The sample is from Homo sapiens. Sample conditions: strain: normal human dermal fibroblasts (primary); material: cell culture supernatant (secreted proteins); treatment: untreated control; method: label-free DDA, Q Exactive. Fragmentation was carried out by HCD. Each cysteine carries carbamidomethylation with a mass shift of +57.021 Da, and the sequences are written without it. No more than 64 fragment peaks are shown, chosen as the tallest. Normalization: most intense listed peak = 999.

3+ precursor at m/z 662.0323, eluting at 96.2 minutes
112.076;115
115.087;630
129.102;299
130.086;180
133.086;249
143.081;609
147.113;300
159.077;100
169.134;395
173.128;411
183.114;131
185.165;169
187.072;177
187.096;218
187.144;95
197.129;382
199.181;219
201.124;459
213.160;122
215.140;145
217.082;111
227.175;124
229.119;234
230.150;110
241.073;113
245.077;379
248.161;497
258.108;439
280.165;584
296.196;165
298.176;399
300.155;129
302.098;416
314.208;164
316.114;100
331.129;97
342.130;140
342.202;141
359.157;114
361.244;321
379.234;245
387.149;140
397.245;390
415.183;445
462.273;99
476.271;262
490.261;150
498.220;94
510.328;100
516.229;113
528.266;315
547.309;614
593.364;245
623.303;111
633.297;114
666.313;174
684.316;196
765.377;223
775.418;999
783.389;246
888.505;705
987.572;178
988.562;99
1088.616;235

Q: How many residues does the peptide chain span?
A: Residue count: 19.

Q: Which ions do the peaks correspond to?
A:
147.113 y1 +K
248.161 y2 +T
361.244 y3 +L
476.271 y4 +D
547.309 y5 +A
775.418 y7 +LD
888.505 y8 +I
987.572 y9 +V
1088.616 y10 +T
143.081 b2 +AA
258.108 b3 +D
387.149 b4 +E
684.316 b7 +PVT
783.389 b8 +V
129.102 y1-H2O
130.086 y1-NH3
230.150 y2-H2O
666.313 b7-H2O
765.377 b8-H2O
115.087 a2
359.157 a4
159.077 internal AD-CO
169.134 internal PV-CO
173.128 internal VT-CO
183.114 internal VT-H2O
185.165 internal VL-CO
187.072 internal AD
187.144 internal LT-CO
197.129 internal PV
199.181 internal IL-CO
201.124 internal VT
213.160 internal VL
215.140 internal LT
217.082 internal DE-CO
227.175 internal IL
229.119 internal LD
245.077 internal DE
280.165 internal PVT-H2O
296.196 internal TVL-H2O
298.176 internal PVT
300.155 internal LDA
302.098 internal DAD
314.208 internal TVL
316.114 internal ADE
342.130 internal DEP
342.202 internal ILD
397.245 internal PVTV
415.183 internal LDAD
510.328 internal PVTVL

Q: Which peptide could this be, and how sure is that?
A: AADEPVTVLTVILDADLTK, probability 0.99

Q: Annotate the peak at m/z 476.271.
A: m/z 476.271 corresponds to y4, i.e. the last 4 residues (DLTK), charge 1+.

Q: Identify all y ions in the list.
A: y1, y2, y3, y4, y5, y7, y8, y9 and y10.

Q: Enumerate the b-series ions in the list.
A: b2, b3, b4, b7 and b8.